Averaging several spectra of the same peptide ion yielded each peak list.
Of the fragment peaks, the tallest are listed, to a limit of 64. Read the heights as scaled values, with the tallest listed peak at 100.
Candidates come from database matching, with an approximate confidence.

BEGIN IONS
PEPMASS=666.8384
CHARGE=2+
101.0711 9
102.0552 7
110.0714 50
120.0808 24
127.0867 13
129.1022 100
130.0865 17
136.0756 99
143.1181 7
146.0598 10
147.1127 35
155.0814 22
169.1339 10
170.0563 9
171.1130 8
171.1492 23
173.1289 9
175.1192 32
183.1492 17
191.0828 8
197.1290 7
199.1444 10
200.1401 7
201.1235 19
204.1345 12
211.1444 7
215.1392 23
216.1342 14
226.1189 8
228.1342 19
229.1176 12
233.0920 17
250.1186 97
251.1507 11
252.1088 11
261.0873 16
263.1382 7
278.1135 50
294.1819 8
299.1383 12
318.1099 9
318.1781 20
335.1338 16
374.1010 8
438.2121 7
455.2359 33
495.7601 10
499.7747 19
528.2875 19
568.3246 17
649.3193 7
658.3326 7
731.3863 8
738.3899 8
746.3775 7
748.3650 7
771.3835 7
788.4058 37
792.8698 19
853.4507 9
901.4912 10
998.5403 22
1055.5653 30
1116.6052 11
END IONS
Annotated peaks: 147.1127 (y1), 204.1345 (y2), 318.1781 (y3), 455.2359 (y4), 568.3246 (y5), 731.3863 (y6), 788.4058 (y7), 901.4912 (y8), 998.5403 (y9), 499.7747 (y9^2+), 1055.5653 (y10), 528.2875 (y10^2+), 278.1135 (b2), 335.1338 (b3), 129.1022 (y1-H2O), 130.0865 (y1-NH3), 438.2121 (y4-NH3), 771.3835 (y7-NH3), 261.0873 (b2-NH3), 318.1099 (b3-NH3), 250.1186 (a2), 658.3326 (prec-NH3^2+), 127.0867 (internal GP-CO), 143.1181 (internal LG-CO), 155.0814 (internal GP), 171.1130 (internal LG), 183.1492 (internal PL-CO), 211.1444 (internal PL), 251.1507 (internal IH), 252.1088 (internal HN), 110.0714 (imm(H)), 136.0756 (imm(Y))
Putative peptide: NYGPLGYIHNGK
Match probability: 0.99
Other candidates: none
Chemical formula: C61H89N17O17
Calculated mass: 1331.6622 Da
Backbone bonds with an ion: 10 of 11
Protein: L-asparaginase 2 (ansB, P00805)
Location: 197-208
Species: Escherichia coli

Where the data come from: Sample organism: Escherichia coli. Fragmentation mode: HCD.